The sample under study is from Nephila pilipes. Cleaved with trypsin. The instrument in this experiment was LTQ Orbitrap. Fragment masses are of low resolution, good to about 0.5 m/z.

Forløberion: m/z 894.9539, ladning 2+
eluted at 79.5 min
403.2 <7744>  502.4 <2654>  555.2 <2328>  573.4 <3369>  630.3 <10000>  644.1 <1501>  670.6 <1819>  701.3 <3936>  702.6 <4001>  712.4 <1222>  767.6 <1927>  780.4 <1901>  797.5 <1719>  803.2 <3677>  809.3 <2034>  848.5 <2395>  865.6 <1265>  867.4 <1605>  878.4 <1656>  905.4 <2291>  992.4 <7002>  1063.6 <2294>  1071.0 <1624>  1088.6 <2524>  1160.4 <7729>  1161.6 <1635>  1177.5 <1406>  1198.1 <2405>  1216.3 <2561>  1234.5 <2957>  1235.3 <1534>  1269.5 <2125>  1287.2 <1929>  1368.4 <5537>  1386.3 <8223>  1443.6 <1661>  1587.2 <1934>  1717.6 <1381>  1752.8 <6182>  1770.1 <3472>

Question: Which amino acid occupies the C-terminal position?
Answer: Arginine (R).

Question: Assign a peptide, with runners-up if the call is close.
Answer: AIAEGLGNASGFGAAVGGNR
Confidence in the match: 0.99

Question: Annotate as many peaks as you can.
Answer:
403.2 y4
502.4 y5
555.2 b6
573.4 y6
644.1 y7
701.3 y8
767.6 y17++
780.4 b9-NH3
797.5 b9
803.2 y18++
848.5 y9
867.4 b10-NH3
905.4 y10
992.4 y11
1063.6 y12
1088.6 b12
1177.5 y13
1234.5 y14
1235.3 y14 13C
1269.5 b15-H2O
1443.6 b17
1717.6 y19

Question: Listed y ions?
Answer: y4, y5, y6, y7, y8, y9, y10, y11, y12, y13, y14, y17, y18 and y19.

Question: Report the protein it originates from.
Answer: Major ampullate spidroin 3B variant 1 (MaSp3B1, A0A8X6QY90), residues 582 to 601.

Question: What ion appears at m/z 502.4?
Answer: The signal at m/z 502.4 corresponds to y5, namely the last 5 residues (VGGNR), charge 1+.